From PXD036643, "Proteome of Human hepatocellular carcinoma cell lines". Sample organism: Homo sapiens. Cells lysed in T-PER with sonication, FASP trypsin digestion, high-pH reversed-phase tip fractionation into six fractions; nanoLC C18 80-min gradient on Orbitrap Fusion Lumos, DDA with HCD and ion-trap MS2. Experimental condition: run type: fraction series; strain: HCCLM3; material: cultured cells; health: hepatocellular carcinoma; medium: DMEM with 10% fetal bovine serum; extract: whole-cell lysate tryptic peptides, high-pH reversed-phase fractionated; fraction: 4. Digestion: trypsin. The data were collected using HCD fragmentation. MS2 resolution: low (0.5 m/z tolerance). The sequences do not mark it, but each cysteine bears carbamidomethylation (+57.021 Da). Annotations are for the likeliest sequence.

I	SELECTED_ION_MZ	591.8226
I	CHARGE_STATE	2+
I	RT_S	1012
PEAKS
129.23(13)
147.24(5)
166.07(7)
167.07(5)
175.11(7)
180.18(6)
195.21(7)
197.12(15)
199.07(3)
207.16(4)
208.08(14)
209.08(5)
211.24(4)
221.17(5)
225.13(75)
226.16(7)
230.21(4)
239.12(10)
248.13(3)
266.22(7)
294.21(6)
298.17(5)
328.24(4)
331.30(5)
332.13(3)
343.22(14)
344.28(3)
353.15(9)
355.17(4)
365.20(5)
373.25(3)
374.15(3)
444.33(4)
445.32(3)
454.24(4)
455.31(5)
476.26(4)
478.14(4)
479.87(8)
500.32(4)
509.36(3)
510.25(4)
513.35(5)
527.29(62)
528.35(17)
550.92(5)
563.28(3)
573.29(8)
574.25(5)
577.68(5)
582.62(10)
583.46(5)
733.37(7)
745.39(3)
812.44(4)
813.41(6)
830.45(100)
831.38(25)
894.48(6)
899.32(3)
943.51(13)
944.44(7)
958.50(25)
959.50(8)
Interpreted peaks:
* 175.11 = y1 +R
* 476.26 = y4 +VMA
* 733.37 = y7 +SGL
* 830.45 = y8 +P
* 958.50 = y9 +K
* 225.13 = b2 +SH
* 353.15 = b3 +K
* 812.44 = y8-H2O
* 813.41 = y8-NH3
* 207.16 = b2-H2O
* 208.08 = b2-NH3
* 197.12 = a2
* 582.62 = precursor-H2O++
* 831.38 = y8 iso1
* 959.50 = y9 iso1
Best hit: SHKPSGLVMAR
Match confidence: very high, 99%
Close rivals: none
Modifications: none
Formula: C50H87N17O14S
Precursor error: -2.8 ppm
Share of listed intensity explained: 49%
Cleavages seen: 5 of 10
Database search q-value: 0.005
Source protein: Dual specificity mitogen-activated protein kinase kinase 1 (MAP2K1, Q02750)
Organism: Homo sapiens
Measured neutral mass: 1181.631 Da
Residues the ladder does not order: S1-H2, S5-L7, V8-A10